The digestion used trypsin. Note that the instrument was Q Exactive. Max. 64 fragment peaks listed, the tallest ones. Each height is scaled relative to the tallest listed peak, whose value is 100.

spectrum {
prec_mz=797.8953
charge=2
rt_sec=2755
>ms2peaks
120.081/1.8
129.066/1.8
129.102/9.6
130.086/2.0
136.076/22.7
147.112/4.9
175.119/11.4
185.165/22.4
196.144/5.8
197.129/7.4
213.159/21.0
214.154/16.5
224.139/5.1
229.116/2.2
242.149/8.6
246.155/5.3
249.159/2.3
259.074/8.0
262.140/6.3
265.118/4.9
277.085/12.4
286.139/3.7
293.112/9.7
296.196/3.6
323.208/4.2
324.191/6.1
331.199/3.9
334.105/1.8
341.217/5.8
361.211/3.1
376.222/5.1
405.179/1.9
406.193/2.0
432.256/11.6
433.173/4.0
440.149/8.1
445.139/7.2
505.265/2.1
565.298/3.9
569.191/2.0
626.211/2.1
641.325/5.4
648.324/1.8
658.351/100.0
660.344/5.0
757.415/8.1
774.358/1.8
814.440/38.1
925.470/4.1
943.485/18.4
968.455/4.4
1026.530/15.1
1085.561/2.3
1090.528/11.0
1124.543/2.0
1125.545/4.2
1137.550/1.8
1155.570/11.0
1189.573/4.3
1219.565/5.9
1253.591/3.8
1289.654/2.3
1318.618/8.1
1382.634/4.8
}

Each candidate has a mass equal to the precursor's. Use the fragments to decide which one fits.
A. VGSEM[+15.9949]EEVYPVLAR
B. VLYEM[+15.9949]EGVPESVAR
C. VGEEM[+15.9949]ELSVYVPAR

B, i.e. VLYEM[+15.9949]EGVPESVAR.

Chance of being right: 99%
Fragment matches:
y6: 658.351
y8: 814.440
immonium Y: 136.076
a2: 185.165
b2: 213.159
y9: 943.485
EM[+15.9949] internal: 277.085
y4: 432.256
y1: 175.119
y11-CH4SO: 1155.570
y10: 1090.528
YE internal: 293.112
YEM[+15.9949] internal: 440.149
y12-CH4SO: 1318.618
y7: 757.415
EM[+15.9949]-H2O internal: 259.074
VP internal: 197.129
y11: 1219.565
y6-NH3: 641.325
y2: 246.155
b3: 376.222
YE-CO internal: 265.118
y12: 1382.634
y9-H2O: 925.470
M[+15.9949]EGV internal: 433.173
EGV internal: 286.139
b4: 505.265
YEM[+15.9949]E internal: 569.191
M[+15.9949]EG internal: 334.105